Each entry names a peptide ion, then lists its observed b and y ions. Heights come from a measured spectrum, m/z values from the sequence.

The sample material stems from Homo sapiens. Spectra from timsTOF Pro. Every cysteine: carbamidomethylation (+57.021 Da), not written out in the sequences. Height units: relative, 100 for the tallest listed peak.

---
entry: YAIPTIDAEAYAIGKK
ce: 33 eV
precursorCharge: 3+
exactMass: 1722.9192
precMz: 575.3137
ms2:
- {mz: 332.229, intensity: 37, ann: "y3"}
- {mz: 348.192, intensity: 65, ann: "b3"}
- {mz: 445.313, intensity: 69, ann: "y4"}
- {mz: 516.350, intensity: 75, ann: "y5"}
- {mz: 640.348, intensity: 100, ann: "y12(2+)"}
- {mz: 679.414, intensity: 62, ann: "y6"}
- {mz: 688.875, intensity: 72, ann: "y13(2+)"}
- {mz: 745.417, intensity: 70, ann: "y14(2+)"}
- {mz: 750.451, intensity: 35, ann: "y7"}
- {mz: 879.493, intensity: 57, ann: "y8"}
- {mz: 950.531, intensity: 26, ann: "y9"}
- {mz: 1045.520, intensity: 33, ann: "b10"}
- {mz: 1065.557, intensity: 79, ann: "y10"}
- {mz: 1279.689, intensity: 62, ann: "y12"}

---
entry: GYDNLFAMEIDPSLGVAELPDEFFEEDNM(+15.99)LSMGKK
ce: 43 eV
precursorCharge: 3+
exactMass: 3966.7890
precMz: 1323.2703
ms2:
- {mz: 563.246, intensity: 41, ann: "b5"}
- {mz: 710.314, intensity: 50, ann: "b6"}
- {mz: 781.352, intensity: 50, ann: "b7"}
- {mz: 912.392, intensity: 57, ann: "b8"}
- {mz: 966.921, intensity: 53, ann: "y16(2+)"}
- {mz: 1041.435, intensity: 44, ann: "b9"}
- {mz: 1154.519, intensity: 18, ann: "b10"}
- {mz: 1297.576, intensity: 32, ann: "y11"}
- {mz: 1350.133, intensity: 100, ann: "y24(2+)"}
- {mz: 1407.646, intensity: 58, ann: "y25(2+)"}
- {mz: 1464.188, intensity: 54, ann: "y26(2+)"}

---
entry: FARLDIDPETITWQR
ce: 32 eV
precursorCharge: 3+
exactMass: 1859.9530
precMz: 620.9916
ms2:
- {mz: 358.708, intensity: 60, ann: "b6(2+)"}
- {mz: 375.214, intensity: 39, ann: "b3"}
- {mz: 416.222, intensity: 61, ann: "b7(2+)"}
- {mz: 489.257, intensity: 29, ann: "y3"}
- {mz: 529.269, intensity: 45, ann: "b9(2+)"}
- {mz: 579.793, intensity: 35, ann: "b10(2+)"}
- {mz: 590.305, intensity: 37, ann: "y4"}
- {mz: 603.325, intensity: 53, ann: "b5"}
- {mz: 703.389, intensity: 69, ann: "y5"}
- {mz: 716.409, intensity: 76, ann: "b6"}
- {mz: 804.436, intensity: 18, ann: "y6"}
- {mz: 831.436, intensity: 100, ann: "b7"}
- {mz: 933.479, intensity: 28, ann: "y7"}
- {mz: 1030.532, intensity: 21, ann: "y8"}
- {mz: 1057.531, intensity: 33, ann: "b9"}
- {mz: 1158.579, intensity: 30, ann: "b10"}

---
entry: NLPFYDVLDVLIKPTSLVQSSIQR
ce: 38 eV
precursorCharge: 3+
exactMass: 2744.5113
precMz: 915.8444
ms2:
- {mz: 718.384, intensity: 65, ann: "y6"}
- {mz: 728.928, intensity: 90, ann: "y13(2+)"}
- {mz: 998.594, intensity: 100, ann: "y18(2+)"}
- {mz: 1056.107, intensity: 59, ann: "y19(2+)"}
- {mz: 1137.639, intensity: 81, ann: "y20(2+)"}
- {mz: 1215.669, intensity: 21, ann: "y11"}
- {mz: 1259.699, intensity: 98, ann: "y22(2+)"}